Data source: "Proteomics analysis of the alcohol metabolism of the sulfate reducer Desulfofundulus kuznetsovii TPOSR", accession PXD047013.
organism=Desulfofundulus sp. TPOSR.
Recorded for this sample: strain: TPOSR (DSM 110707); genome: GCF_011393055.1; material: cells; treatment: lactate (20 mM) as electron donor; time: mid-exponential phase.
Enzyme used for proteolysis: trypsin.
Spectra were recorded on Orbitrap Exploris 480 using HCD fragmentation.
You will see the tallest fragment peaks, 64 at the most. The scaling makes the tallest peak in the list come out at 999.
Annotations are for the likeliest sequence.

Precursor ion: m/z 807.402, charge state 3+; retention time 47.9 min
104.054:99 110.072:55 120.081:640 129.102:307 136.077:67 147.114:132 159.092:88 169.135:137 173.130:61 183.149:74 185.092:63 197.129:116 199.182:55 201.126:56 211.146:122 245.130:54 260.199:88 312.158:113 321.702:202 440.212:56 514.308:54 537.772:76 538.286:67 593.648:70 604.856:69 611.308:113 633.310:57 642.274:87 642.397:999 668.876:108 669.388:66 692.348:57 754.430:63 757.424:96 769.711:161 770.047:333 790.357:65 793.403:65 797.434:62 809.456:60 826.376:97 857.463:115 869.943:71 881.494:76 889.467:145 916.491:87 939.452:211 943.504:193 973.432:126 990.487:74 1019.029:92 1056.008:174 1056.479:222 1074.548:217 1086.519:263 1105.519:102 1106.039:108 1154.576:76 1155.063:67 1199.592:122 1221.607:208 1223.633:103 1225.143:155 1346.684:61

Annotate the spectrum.
147.114 y(1)+ | 260.199 y(2)+ | 642.397 y(5)+ | 321.702 y(5)++ | 757.424 y(6)+ | 943.504 y(7)+ | 1074.548 y(8)+ | 537.772 y(8)++ | 1221.607 y(9)+ | 611.308 y(9)++ | 869.943 y(14)++ | 1056.008 y(17)++ | 769.711 y(19)+++ | 211.146 b(2)+ | 939.452 b(9)+ | 1086.519 b(10)+ | 1199.592 b(11)+ | 1346.684 b(12)+ | 129.102 y(1)-H2O+ | 183.149 a(2)+ | 169.135 internal PV-CO | 197.129 internal PV | 312.158 internal PVD | 104.054 Imm-M | 120.081 Imm-F | 159.092 Imm-W | 770.047 y(19)+++ isotope

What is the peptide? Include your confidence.
IPVDQEGAEFLFMWDPREIK
Confidence: 0.90